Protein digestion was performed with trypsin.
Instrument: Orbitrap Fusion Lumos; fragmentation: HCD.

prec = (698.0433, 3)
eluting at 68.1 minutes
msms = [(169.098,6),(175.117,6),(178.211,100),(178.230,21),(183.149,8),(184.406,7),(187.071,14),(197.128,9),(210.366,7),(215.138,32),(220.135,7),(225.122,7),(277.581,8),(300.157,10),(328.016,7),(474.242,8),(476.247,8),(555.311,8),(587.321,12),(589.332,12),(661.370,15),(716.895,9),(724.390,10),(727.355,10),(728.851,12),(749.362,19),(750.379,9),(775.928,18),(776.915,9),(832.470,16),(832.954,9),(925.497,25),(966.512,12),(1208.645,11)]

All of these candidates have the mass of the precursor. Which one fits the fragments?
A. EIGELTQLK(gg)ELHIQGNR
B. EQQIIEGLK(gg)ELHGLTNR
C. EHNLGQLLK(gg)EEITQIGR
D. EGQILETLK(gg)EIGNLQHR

Option A. Matched b and y fragment ions: 11 for A, 1 for B, 1 for C and 7 for D.

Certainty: very strong
Matched peaks: y1 175.117; y4 474.242; y5 587.321; y6 724.390; y8 966.512; y9 1208.645; y10²⁺ 661.370; y12²⁺ 775.928; y13²⁺ 832.470; y15²⁺ 925.497; b3 300.157; y11-NH3²⁺ 716.895; b2-H2O 225.122; a2 215.138